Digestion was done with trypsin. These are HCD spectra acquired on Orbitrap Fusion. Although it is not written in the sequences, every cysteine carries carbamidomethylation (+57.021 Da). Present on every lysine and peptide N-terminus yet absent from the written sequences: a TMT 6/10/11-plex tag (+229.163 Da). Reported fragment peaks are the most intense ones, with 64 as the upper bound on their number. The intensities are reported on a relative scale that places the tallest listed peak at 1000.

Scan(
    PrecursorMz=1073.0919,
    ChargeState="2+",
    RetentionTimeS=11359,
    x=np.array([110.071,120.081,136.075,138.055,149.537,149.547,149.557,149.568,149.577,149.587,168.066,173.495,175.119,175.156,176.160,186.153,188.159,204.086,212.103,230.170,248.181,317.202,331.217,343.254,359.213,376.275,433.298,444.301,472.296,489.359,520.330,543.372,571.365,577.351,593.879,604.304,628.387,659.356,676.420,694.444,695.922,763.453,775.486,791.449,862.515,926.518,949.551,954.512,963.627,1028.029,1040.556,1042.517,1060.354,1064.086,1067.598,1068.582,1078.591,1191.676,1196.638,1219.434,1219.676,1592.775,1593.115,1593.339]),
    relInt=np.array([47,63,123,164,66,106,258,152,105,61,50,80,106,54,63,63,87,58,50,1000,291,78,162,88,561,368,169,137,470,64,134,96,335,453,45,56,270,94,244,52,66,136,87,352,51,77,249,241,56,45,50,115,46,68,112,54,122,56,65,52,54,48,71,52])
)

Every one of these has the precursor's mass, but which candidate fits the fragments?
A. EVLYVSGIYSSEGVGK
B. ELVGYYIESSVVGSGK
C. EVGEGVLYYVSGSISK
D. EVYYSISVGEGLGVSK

Candidate B.

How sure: almost certain, 99%
Labelled peaks: {"376.275": "y1", "433.298": "y2", "520.330": "y3", "577.351": "y4", "676.420": "y5", "775.486": "y6", "862.515": "y7", "949.551": "y8", "1078.591": "y9", "1191.676": "y10", "359.213": "b1", "472.296": "b2", "571.365": "b3", "628.387": "b4", "791.449": "b5", "954.512": "b6", "1067.598": "b7", "1196.638": "b8", "331.217": "a1", "444.301": "a2", "543.372": "a3", "763.453": "a5", "926.518": "a6", "1064.086": "parent-H2O++", "136.075": "immonium Y", "230.170": "cleaved tag"}